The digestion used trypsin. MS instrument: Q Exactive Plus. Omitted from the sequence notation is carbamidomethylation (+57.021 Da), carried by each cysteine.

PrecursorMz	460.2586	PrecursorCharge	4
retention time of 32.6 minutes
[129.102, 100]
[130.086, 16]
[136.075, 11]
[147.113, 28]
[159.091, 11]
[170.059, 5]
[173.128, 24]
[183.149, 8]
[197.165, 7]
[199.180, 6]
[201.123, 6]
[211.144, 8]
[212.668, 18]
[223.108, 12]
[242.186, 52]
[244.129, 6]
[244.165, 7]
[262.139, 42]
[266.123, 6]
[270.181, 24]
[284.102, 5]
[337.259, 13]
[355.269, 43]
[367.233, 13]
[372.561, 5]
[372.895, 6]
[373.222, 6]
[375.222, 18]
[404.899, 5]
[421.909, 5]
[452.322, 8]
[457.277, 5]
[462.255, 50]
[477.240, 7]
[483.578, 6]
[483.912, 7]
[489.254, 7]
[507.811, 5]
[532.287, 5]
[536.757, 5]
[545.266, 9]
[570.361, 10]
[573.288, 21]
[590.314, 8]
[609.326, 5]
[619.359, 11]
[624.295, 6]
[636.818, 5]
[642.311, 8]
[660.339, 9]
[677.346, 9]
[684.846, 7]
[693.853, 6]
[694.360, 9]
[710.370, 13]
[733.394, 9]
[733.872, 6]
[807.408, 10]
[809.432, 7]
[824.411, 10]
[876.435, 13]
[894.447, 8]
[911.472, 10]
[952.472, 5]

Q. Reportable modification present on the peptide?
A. No, none.

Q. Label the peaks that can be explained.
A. 147.113: y1 +K | 262.139: y2 +D | 375.222: y3 +L | 462.255: y4 +S | 590.314: y5 +Q | 677.346: y6 +S | 824.411: y7 +F | 952.472: y8 +Q | 545.266: y9^2 +H | 693.853: y12^2 +PSI | 242.186: b2 +LK | 355.269: b3 +I | 452.322: b4 +P | 507.811: b9^2 | 129.102: y1-18 | 130.086: y1-17 | 244.129: y2-18 | 573.288: y5-17 | 536.757: y9-17^2 | 636.818: y11-17^2 | 684.846: y12-18^2 | 733.872: y13-17^2 | 337.259: b3-18 | 173.128: internal SI-28 | 183.149: internal IP-28 | 201.123: internal SI | 211.144: internal IP | 266.123: internal HQ | 532.287: internal PPSIH | 694.360: y12^2 13C

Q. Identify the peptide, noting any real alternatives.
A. LKIPPSIHQFSQSLDK (confidence 0.99)

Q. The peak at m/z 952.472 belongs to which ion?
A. The peak at m/z 952.472 is assigned to y8, which represents the last 8 residues (QFSQSLDK), charge 1+.

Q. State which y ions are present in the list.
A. y1, y2, y3, y4, y5, y6, y7, y8, y9 and y12.

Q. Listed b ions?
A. b2, b3, b4 and b9.